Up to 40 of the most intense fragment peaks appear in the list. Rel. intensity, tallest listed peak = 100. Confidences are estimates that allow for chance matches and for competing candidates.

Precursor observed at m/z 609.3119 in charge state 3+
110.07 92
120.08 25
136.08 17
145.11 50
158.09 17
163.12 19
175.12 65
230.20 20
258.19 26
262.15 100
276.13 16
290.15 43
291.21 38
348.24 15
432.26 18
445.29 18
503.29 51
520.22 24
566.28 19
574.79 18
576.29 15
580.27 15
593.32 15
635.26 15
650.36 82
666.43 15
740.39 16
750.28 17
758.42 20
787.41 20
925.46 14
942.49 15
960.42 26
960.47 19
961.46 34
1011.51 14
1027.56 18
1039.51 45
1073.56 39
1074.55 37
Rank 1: (+144.10)-RYEFQGNHFQVTR (99%)
Molecular formula: C79[13C]3H120N25[15N]O22 | Mass error: -0.2 ppm | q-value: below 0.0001
Matched peaks:
m/z 110.07: immonium H
m/z 120.08: immonium F
m/z 136.08: immonium Y
m/z 145.11: whole tag
m/z 158.09: y1-NH3+
m/z 175.12: y1+
m/z 276.13: int FQ
m/z 503.29: y4+
m/z 576.29: b3-NH3+
m/z 580.27: b8-NH3++
m/z 593.32: b3+
m/z 650.36: y5+
m/z 740.39: b4+
m/z 925.46: b6+
m/z 1011.51: a7+
m/z 1039.51: b7+

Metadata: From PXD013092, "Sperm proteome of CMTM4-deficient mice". The sample was taken from Mus musculus. Sample details: material: sperm; itraq mix: Cmtm4 knockout and wild type. The protease used was trypsin. Source instrument: Q Exactive.